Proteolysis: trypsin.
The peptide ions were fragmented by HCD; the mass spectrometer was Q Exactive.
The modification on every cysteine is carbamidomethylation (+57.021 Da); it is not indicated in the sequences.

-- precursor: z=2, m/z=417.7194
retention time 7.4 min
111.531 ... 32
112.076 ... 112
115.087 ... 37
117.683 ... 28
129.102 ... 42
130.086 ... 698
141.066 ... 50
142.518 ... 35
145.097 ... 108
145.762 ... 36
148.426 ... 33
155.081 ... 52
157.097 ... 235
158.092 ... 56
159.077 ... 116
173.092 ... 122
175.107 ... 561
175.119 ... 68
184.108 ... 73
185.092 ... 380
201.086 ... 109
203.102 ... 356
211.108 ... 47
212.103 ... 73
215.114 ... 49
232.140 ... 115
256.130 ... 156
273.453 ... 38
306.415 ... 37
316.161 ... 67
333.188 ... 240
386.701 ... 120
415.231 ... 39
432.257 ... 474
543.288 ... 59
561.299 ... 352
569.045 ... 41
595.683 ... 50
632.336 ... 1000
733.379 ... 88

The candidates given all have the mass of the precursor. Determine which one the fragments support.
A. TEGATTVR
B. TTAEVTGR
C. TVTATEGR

Select B (TTAEVTGR).

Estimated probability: 99%
Fragment assignments: 175.119 [y1+]; 232.140 [y2+]; 333.188 [y3+]; 432.257 [y4+]; 561.299 [y5+]; 632.336 [y6+]; 733.379 [y7+]; 203.102 [b2+]; 158.092 [y1-NH3+]; 215.114 [y2-NH3+]; 316.161 [y3-NH3+]; 415.231 [y4-NH3+]; 543.288 [y5-H2O+]; 185.092 [b2-H2O+]; 256.130 [b3-H2O+]; 175.107 [a2+]; 141.066 [int. TG-H2O]; 145.097 [int. TA-CO]; 155.081 [int. TA-H2O]; 159.077 [int. TG]; 173.092 [int. TA]; 201.086 [int. AE]